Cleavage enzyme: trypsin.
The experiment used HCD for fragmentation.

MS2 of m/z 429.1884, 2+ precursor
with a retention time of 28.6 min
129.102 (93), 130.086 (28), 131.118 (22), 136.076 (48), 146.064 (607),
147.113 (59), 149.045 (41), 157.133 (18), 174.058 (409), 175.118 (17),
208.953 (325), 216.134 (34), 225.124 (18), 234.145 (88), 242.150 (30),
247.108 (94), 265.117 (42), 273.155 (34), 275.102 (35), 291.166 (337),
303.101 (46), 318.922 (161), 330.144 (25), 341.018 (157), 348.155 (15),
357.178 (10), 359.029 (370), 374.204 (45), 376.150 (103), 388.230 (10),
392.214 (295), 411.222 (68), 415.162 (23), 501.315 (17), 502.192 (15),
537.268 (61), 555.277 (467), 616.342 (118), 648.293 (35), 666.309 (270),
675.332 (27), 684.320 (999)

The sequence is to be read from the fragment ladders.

Charge 2+ and m/z 429.1884 put the neutral mass of the precursor at 856.362 Da.

Here is the y series, read from the C-terminus and starting from water plus a proton (19.018):
y1 147.113: +128.095 = K
y2 234.145: +87.032 = S
y3 291.166: +57.021 = G
y4 392.214: +101.048 = T
y5 555.277: +163.063 = Y
y6 684.320: +129.043 = E
Remaining mass between the last y ion and MH+: 173.05 = M with the terminal +42.01

b ions: N-terminus first, starting mass one proton (1.007):
b1 174.058: +173.051 = M with the terminal +42.01
b2 303.101: +129.043 = E

The peptide assignment is [Acetyl]-MEYTGSK, for which the calculated mass is 856.364 Da.

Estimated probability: 0.99
Fragment matches: y1-H2O 129.102, y1-NH3 130.086, Imm-Y 136.076, a1 146.064, y1 147.113, b1 174.058, y2-H2O 216.134, y2 234.145, int YT-H2O 247.108, int YT 265.117, y3-H2O 273.155, y3 291.166, b2 303.101, y4-H2O 374.204, y4 392.214, y5-H2O 537.268, y5 555.277, y6-H2O 666.309, y6 684.320